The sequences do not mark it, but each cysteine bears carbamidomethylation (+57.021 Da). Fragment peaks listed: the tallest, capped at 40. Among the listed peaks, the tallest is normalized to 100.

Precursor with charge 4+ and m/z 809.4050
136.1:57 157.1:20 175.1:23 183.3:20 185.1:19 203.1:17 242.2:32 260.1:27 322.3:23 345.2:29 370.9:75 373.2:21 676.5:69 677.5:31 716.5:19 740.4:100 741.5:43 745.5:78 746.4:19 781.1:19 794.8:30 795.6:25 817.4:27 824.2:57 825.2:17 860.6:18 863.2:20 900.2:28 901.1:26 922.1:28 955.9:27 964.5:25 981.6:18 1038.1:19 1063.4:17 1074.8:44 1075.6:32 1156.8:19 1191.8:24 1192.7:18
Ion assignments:
175.1 → y1
740.4 → y6
370.9 → y6²⁺
824.2 → y14²⁺
203.1 → b2
260.1 → b3
373.2 → b4
745.5 → b15²⁺
794.8 → b16²⁺
900.2 → b18²⁺
1074.8 → b21²⁺
1191.8 → b23²⁺
157.1 → y1-H2O
185.1 → b2-H2O
242.2 → b3-H2O
964.5 → b10-NH3
345.2 → a4
322.3 → y2 or y5²⁺
981.6 → b19²⁺ or b10
136.1 → Y immonium
741.5 → y6 iso1
Top hit: TTGIVLDSGDGVTHNVPIYEGYALPHAIM[+15.9949]R + a sodium ion in place of a proton (+21.982 Da) (site open)
P(correct): 0.30
Lower-ranked matches: TTGIVLDSGDGVTHNVPIYEGYALP[+15.9949]HAIMR with a sodium ion in place of a proton (+21.982 Da) (unlocalised) (confidence 0.05); another sequence or form (confidence 0.65)

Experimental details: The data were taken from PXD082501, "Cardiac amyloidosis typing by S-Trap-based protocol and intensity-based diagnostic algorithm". This sample is of Homo sapiens origin. Recorded for this sample: material: endomyocardial biopsy, amyloid-rich microdissected area; clinical group: cardiac amyloidosis; extract: S-Trap tryptic digest. Digest: trypsin. The fragmentation method was HCD, and the measurements were made on Orbitrap Fusion. Fragment tolerance: 0.5 m/z.